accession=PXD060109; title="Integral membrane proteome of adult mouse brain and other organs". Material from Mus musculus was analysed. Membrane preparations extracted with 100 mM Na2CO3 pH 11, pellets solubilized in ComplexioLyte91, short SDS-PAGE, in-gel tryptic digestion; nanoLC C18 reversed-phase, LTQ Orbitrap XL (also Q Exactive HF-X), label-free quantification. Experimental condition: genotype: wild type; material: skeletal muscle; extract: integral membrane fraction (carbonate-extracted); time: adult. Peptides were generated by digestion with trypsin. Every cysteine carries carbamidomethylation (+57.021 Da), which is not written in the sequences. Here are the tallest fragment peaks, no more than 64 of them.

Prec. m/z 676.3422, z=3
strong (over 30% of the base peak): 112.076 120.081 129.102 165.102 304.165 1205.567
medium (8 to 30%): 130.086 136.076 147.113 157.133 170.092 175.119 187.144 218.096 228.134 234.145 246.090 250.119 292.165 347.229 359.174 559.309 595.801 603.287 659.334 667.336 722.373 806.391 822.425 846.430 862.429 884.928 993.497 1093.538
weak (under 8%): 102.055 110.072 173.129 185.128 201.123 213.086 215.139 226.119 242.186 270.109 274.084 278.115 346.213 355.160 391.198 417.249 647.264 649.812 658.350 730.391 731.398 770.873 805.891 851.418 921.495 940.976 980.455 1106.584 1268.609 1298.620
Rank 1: (fo)-FKLNYKPQEEYPDLSK 50%; else FK(fo)LNYKPQEEYPDLSK 40%
Protein match: Creatine kinase M-type (Ckm, P07310); Residues: 10-25; Protein's organism: Mus musculus; Measured neutral mass: 2026.005 Da
Explained peaks for the first candidate: 102.055: imm. E; 120.081: imm. F; 129.102: y1-H2O; 130.086: y1-NH3; 136.076: imm. Y; 147.113: y1; 234.145: y2; 304.165: b2; 347.229: y3; 355.160: int PQE; 391.198: int LNY; 417.249: b3; 559.309: y5; 603.287: y10²⁺; 647.264: int PQEEY; 667.336: y11²⁺; 722.373: y6; 805.891: y13²⁺; 806.391: y13²⁺ isotope; 851.418: y7; 862.429: y14²⁺; 980.455: y8; 1205.567: y10